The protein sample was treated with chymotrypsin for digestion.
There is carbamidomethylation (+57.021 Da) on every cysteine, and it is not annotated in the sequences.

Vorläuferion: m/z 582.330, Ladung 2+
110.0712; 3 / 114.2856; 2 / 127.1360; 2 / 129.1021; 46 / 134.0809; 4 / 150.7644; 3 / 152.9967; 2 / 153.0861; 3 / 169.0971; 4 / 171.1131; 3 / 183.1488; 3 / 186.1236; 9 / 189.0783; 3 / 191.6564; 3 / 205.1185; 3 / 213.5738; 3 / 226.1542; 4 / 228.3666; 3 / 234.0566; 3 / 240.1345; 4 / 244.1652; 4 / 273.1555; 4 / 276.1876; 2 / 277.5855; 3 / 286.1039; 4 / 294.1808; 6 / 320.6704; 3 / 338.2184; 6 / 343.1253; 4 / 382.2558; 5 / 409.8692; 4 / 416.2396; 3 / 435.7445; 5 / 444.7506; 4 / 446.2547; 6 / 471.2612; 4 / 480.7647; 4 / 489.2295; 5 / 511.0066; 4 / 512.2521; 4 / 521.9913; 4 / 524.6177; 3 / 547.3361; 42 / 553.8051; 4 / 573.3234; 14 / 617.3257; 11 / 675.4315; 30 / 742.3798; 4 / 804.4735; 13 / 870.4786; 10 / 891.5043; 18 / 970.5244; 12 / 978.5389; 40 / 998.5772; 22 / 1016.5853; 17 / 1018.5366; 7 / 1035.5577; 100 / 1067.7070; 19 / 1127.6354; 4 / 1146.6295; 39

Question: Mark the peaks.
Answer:
294.18 → y2 +KF
547.34 → y4 +PR
675.43 → y5 +K
338.22 → y5^2
804.47 → y6 +E
891.50 → y7 +S
446.25 → y7^2
978.54 → y8 +S
1035.56 → y9 +G
186.12 → b2 +KG
273.16 → b3 +S
489.23 → b5 +SE
617.33 → b6 +K
870.48 → b8 +PR
435.74 → b8^2
998.58 → b9 +K
480.76 → y8-18^2
1018.54 → y9-17
169.10 → b2-17
573.32 → p-18^2
226.15 → internal KP
382.26 → internal KPR

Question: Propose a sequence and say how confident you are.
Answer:
1. KGSSEKPRKF	very high, 99%